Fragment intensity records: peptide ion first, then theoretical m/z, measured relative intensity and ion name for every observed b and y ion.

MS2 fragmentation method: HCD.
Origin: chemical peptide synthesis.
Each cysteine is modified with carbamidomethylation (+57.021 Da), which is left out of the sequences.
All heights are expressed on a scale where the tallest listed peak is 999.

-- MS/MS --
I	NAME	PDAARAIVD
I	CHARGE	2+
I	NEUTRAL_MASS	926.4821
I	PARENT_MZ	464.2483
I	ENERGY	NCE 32
mass/charge	Intensity	annotation
134.045	120	y1
213.087	210	b2
233.113	130	y2
256.135	50	b5 2+
284.124	50	b3
291.653	160	b6 2+
348.195	320	b7 2+
397.730	30	b8 2+
511.262	30	b5
573.336	60	y5
582.299	210	b6
644.373	80	y6
695.383	430	b7
715.410	579	y7
794.452	50	b8
830.437	999	y8

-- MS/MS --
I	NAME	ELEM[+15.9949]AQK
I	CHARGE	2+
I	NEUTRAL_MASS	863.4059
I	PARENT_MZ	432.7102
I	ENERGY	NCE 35
mass/charge	Intensity	annotation
147.113	999	y1
243.134	420	b2
275.171	360	y2
346.208	779	y3
493.244	819	y4
622.286	599	y5

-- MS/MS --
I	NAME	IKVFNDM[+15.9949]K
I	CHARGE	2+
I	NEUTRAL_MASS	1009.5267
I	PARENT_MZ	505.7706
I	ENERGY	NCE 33
mass/charge	Intensity	annotation
147.113	314	y1
242.186	326	b2
262.113	22	y4 2+
294.148	438	y2
341.255	202	b3
359.200	22	b6 2+
409.175	112	y3
449.229	404	y7 2+
523.218	225	y4
670.286	618	y5
717.393	90	b6
769.355	999	y6
897.450	168	y7

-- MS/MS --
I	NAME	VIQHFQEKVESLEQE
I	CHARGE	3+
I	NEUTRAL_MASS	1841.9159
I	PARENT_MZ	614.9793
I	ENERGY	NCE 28
mass/charge	Intensity	annotation
148.060	999	y1
213.160	190	b2
276.119	400	y2
341.218	90	b3
405.162	30	y3
478.277	100	b4
505.775	50	b8 2+
555.309	100	b9 2+
619.830	260	b10 2+
625.346	120	b5
663.346	380	b11 2+
719.888	450	b12 2+
753.404	180	b6
784.409	529	b13 2+
848.439	200	b14 2+
872.431	10	y14 2+
882.447	240	b7
1010.542	60	b8
1109.610	40	b9
1238.653	60	b10
1325.685	10	b11

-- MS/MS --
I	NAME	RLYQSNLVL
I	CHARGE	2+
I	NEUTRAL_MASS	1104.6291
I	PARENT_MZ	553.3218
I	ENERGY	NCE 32
mass/charge	Intensity	annotation
132.102	80	y1
231.170	130	y2
270.192	20	b2
281.161	90	b4 2+
324.677	20	b5 2+
381.698	50	b6 2+
433.256	80	b3
438.240	230	b7 2+
561.314	180	b4
648.346	70	b5
762.389	969	b6
875.473	999	b7
974.542	140	b8

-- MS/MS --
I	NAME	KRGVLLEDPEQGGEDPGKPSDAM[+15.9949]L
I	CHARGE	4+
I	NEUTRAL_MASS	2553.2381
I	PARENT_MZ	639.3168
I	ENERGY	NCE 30
mass/charge	Intensity	annotation
132.102	609	y1
279.137	200	y2
334.234	60	b6 2+
398.756	100	b7 2+
441.293	60	b4
456.269	699	b8 2+
466.231	120	y9 2+
504.795	60	b9 2+
554.377	170	b5
569.317	430	b10 2+
633.346	430	b11 2+
649.286	140	y6
661.857	170	b12 2+
667.461	120	b6
690.367	130	b13 2+
697.355	60	b20 3+
735.698	300	b21 3+
754.889	170	b14 2+
759.377	440	b22 3+
796.504	200	b7
808.388	500	b23 3+
812.402	999	b15 2+
889.439	100	b17 2+
911.531	959	b8
931.455	150	y9
953.487	120	b18 2+
1137.626	110	b10

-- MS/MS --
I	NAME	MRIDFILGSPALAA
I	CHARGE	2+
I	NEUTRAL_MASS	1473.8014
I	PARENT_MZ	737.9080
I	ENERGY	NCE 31
mass/charge	Intensity	annotation
161.092	310	y2
274.176	140	y3
288.149	30	b2
442.266	410	y5
445.252	90	b7 2+
473.763	110	b8 2+
516.260	120	b4
517.279	220	b9 2+
529.298	50	y6
565.805	130	b10 2+
586.320	30	y7
601.324	340	b11 2+
657.866	30	b12 2+
663.328	140	b5
693.384	20	b13 2+
699.404	40	y8
776.412	420	b6
889.496	529	b7
946.518	280	b8
1033.550	939	b9
1201.640	999	b11
1314.724	230	b12

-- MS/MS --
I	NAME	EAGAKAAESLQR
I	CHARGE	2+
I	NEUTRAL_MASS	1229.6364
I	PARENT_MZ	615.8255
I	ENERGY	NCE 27
mass/charge	Intensity	annotation
329.146	125	b4
451.756	250	y8 2+
503.294	250	y4
515.786	500	y10 2+
528.278	125	b6
551.304	500	y11 2+
632.336	250	y5
703.373	500	y6
774.410	999	y7
902.505	375	y8

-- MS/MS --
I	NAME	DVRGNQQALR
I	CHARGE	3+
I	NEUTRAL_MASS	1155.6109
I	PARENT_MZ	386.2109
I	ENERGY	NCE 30
mass/charge	Intensity	annotation
175.119	569	y1
215.103	90	b2
271.638	90	b5 2+
288.203	729	y2
335.667	140	b6 2+
359.240	999	y3
371.204	100	b3
428.225	110	b4
471.765	150	y8 2+
487.299	400	y4
542.268	400	b5
615.357	10	y5
670.327	180	b6
798.385	10	b7

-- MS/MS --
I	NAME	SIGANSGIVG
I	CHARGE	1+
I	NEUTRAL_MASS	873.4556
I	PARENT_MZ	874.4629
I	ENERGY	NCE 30
mass/charge	Intensity	annotation
175.108	169	y2
201.123	352	b2
258.145	999	b3
329.182	408	b4
432.245	56	y5
443.225	535	b5
530.257	324	b6
546.288	70	y6
587.278	689	b7
674.347	98	y8
700.362	464	b8
799.431	169	b9

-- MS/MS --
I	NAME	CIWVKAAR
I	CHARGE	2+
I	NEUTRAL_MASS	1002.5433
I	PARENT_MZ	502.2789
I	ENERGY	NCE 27
mass/charge	Intensity	annotation
175.119	60	y1
274.122	320	b2
317.193	120	y3
365.722	360	y6 2+
422.264	80	y7 2+
445.288	290	y4
460.201	180	b3
544.357	370	y5
559.270	40	b4
730.436	999	y6
829.439	10	b7
843.520	30	y7